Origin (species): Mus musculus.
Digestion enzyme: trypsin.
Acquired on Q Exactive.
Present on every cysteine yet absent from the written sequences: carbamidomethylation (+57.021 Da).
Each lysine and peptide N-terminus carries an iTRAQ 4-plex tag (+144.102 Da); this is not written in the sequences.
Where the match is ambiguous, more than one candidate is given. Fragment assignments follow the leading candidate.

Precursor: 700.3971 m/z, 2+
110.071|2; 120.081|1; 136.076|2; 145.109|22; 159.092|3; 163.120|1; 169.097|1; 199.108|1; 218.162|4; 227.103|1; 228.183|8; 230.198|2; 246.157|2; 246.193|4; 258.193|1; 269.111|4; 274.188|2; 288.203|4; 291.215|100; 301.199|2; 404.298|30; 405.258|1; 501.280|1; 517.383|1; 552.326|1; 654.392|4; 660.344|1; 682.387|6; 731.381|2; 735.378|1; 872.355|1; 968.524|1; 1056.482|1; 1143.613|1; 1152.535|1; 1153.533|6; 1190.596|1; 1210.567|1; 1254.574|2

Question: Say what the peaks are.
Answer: y1 (291.215), y2 (405.258), y3 (552.326), b1 (258.193), b3 (501.280), b5 (735.378), y1-NH3 (274.188), a1 (230.198), imm. F (120.081), imm. Y (136.076), whole tag (145.109)

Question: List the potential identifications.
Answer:
1. LQDYAIFNK - secure, 99%

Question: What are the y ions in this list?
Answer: y1, y2 and y3.

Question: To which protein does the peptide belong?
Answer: Coiled-coil domain-containing protein 42 (Ccdc42, Q5SV66), residues 146 to 154.

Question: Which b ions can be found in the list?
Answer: b1, b3 and b5.